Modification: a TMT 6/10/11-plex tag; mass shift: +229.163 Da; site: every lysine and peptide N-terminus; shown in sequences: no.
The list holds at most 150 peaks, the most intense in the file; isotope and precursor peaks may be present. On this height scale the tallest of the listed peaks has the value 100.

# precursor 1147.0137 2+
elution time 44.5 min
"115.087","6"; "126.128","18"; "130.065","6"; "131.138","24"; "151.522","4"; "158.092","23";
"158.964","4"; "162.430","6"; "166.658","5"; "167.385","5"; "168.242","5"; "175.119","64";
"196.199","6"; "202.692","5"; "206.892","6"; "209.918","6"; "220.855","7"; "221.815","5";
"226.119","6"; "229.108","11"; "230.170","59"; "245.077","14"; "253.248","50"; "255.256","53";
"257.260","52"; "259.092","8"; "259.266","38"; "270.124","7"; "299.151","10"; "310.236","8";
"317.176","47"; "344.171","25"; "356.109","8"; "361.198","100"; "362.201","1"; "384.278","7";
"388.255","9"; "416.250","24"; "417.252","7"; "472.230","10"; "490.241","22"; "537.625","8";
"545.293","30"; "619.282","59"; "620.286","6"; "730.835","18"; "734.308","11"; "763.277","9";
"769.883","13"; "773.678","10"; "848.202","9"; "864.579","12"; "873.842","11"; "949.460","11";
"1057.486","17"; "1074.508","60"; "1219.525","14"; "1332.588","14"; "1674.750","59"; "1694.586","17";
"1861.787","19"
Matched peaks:
* 361.198 = y2
* 175.119 = y1
* 1074.508 = b6
* 230.170 = intact tag
* 619.282 = y4
* 1674.750 = b11
* 545.293 = b2
* 344.171 = y2-NH3
* 416.250 = b1
* 131.138 = tag reporter
* 158.092 = y1-NH3
* 490.241 = y3
* 730.835 = b9++
* 126.128 = tag reporter
* 1057.486 = b6-NH3
* 1219.525 = y9
* 1332.588 = b8
* 245.077 = ED internal
* 734.308 = y5
* 472.230 = y3-H2O
* 388.255 = a1
* 259.092 = EE internal
* 417.252 = b1 iso1
* 620.286 = y4 iso1
* 362.201 = y2 iso1
Best hit: WEREEDEEQVDEEWR
Estimated confidence: 99%
Molecular formula: C95[13C]4H142N25[15N]O37
Precursor error: -0.2 ppm
Bond coverage: 10 of 14
Precursor neutral mass: 2292.013 Da

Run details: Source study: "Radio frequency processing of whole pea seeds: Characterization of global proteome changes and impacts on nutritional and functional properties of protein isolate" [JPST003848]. The sample is from Lathyrus oleraceus subsp. oleraceus. The sample: material: seed protein isolate. The peptides come from proteins digested with trypsin. Instrument: Q Exactive.